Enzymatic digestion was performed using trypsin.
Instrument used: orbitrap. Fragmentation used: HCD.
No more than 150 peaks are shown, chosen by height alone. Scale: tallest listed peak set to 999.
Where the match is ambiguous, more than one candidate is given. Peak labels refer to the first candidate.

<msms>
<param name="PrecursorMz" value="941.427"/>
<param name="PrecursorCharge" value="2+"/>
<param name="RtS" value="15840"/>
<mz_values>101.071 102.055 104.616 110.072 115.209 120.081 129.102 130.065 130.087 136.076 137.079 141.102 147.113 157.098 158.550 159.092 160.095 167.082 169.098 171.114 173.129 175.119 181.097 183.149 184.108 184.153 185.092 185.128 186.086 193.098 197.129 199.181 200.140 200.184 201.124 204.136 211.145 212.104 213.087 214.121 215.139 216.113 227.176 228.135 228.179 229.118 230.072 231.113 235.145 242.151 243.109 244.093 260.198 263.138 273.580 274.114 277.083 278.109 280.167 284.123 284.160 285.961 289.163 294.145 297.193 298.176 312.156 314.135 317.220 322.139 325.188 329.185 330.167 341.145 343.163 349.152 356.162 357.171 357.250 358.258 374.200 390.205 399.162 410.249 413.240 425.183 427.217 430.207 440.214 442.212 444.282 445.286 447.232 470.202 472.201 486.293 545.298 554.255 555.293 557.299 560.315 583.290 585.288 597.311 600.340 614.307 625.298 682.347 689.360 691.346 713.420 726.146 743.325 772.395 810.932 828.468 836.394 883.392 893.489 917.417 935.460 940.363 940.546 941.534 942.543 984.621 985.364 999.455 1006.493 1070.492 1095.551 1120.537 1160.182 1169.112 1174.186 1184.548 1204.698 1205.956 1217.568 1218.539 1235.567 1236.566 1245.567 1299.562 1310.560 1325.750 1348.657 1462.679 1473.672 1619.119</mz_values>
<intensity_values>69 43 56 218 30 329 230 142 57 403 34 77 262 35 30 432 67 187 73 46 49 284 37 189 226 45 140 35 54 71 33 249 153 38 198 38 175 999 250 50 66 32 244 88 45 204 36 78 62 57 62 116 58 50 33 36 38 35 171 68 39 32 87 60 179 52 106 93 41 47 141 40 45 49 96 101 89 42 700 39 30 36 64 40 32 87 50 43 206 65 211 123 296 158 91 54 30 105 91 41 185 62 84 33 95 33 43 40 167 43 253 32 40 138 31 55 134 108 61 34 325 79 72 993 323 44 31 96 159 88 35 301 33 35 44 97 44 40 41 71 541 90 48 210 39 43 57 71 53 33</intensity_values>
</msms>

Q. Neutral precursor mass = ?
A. M = (m/z − 1.00728) × 2 = 1880.839 Da.

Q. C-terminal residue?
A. It is arginine (R).

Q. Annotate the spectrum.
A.
mz,ion
1235.567,y11-CH4SO
136.076,Y immonium
120.081,F immonium
935.460,y8-CH4SO
1120.537,y10-CH4SO
447.232,y4
175.119,y1
1299.562,y11
440.214,int(PNID)
560.315,y5
689.360,y6
1006.493,y9-CH4SO
470.202,b4
325.188,int(PNI)
772.395,y7-CH4SO
836.394,y7
883.392,b8
554.255,int(PNIDN)
349.152,int(NAY)
1184.548,y10
999.455,y8
343.163,int(NID)
555.293,a5
1236.566,y11-CH4SO 13C
356.162,b3
1070.492,y9
289.163,y2
231.113,a2
101.071,Q immonium
442.212,a4
583.290,b5
1348.657,y12-CH4SO
102.055,E immonium
625.298,int(PNIDNA)
430.207,y4-NH3
390.205,y3
137.079,Y immonium 13C

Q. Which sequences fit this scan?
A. [Gln->pyro-Glu]-QFPNIDNAYM[Oxidation]ELGTNR (prob. 99%)

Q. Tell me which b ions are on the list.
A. b3, b4, b5 and b8.

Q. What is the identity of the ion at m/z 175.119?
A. Assignment for m/z 175.119: y1, i.e. the last residue (R), charge 1+.